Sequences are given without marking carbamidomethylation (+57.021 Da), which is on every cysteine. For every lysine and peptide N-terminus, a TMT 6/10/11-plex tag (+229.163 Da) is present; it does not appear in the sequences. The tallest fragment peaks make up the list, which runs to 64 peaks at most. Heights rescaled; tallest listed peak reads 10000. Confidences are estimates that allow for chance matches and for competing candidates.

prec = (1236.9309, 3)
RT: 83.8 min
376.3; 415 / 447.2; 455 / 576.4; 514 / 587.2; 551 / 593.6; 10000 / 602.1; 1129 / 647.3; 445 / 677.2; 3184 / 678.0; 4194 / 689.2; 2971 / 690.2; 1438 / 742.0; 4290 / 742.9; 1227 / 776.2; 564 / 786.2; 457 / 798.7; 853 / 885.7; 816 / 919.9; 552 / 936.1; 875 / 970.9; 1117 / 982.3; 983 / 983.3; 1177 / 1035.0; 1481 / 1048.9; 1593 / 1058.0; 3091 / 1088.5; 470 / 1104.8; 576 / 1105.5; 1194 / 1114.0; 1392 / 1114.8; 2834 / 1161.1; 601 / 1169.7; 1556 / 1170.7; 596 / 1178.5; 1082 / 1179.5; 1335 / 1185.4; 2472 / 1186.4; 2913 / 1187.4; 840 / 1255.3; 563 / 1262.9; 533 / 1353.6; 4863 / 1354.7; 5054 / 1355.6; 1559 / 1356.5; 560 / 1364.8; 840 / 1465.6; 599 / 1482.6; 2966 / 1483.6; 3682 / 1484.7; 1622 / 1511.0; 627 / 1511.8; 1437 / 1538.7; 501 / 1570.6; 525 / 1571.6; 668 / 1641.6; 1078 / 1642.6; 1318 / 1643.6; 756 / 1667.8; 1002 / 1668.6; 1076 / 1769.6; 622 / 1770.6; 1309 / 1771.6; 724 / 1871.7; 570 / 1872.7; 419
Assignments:
m/z 376.3: y1
m/z 447.2: y2
m/z 576.4: y3
m/z 647.3: y4
m/z 776.2: y5
m/z 1088.5: y8
m/z 1185.4: y9
m/z 593.6: y9++
m/z 1353.6: y11
m/z 677.2: y11++
m/z 1482.6: y12
m/z 742.0: y12++
m/z 798.7: y13++
m/z 919.9: y16++
m/z 970.9: y17++
m/z 1035.0: y19++
m/z 1105.5: y21++
m/z 1511.0: y29++
m/z 602.1: b4
m/z 689.2: b5
m/z 786.2: b6
m/z 982.3: b8
m/z 1255.3: b11
m/z 1570.6: b14
m/z 1641.6: b15
m/z 1769.6: b17
m/z 885.7: b17++
m/z 936.1: b18++
m/z 1114.0: b22++
m/z 1178.5: b23++
m/z 1465.6: y12-NH3
m/z 1161.1: y22-H2O++
m/z 1048.9: b21-H2O++ or b21-NH3++
m/z 1169.7: b23-H2O++ or y22++
m/z 690.2: b5 isotope
m/z 1354.7: y11 isotope
m/z 1642.6: b15 isotope
Peptide matches:
  GEGESPPVN[+0.9840]GTDEAAGATGDAIEPAPPSQEAEAK - favoured, 80%

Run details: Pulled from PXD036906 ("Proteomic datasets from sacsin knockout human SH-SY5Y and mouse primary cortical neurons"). Sample origin: Mus musculus. The protease here was trypsin. Precursors were fragmented using CID. Fragments were measured at unit resolution, so match them within 0.5 m/z.